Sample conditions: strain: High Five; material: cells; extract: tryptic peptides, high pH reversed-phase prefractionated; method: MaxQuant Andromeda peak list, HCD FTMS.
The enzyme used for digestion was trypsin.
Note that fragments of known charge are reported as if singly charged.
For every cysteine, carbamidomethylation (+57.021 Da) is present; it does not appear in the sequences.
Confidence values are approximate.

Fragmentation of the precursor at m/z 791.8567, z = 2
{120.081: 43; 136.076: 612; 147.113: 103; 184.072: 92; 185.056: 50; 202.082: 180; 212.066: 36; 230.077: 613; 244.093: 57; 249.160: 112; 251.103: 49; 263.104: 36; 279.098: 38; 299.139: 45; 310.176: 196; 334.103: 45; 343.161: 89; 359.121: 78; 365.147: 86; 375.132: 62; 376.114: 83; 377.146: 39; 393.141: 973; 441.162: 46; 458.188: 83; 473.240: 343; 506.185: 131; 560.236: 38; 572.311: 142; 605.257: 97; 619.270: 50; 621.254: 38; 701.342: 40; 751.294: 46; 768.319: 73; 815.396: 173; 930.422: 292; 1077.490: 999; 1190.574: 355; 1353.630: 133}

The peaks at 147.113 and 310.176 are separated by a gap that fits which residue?
Difference 163.063, in line with tyrosine (Y) (residue mass 163.063).

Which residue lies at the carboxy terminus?
Lysine, symbol K.

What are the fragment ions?
m/z 147.11: y1 +K
m/z 310.18: y2 +Y
m/z 473.24: y3 +Y
m/z 572.31: y4 +V
m/z 815.40: y6 +NE
m/z 930.42: y7 +D
m/z 1077.49: y8 +F
m/z 1190.57: y9 +I
m/z 1353.63: y10 +Y
m/z 230.08: b2 +ND
m/z 393.14: b3 +Y
m/z 768.32: b6 +IFD
m/z 212.07: b2-H2O
m/z 375.13: b3-H2O
m/z 376.11: b3-NH3
m/z 751.29: b6-NH3
m/z 202.08: a2
m/z 365.15: a3
m/z 244.09: int(NE)
m/z 251.10: int(DY-CO)
m/z 263.10: int(FD)
m/z 279.10: int(DY)
m/z 343.16: int(NEV)
m/z 359.12: int(DNE)
m/z 377.15: int(FDN)
m/z 458.19: int(DNEV)
m/z 506.19: int(FDNE)
m/z 120.08: F immonium
m/z 136.08: Y immonium

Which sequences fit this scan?
  NDYIFDNEVYYK	99%

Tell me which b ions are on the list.
b2, b3 and b6.

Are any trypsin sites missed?
Zero missed sites.

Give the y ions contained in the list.
y1, y2, y3, y4, y6, y7, y8, y9 and y10.

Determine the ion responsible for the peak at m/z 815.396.
mz=815.396; ion=y6; description=the last 6 residues (NEVYYK), charge 1+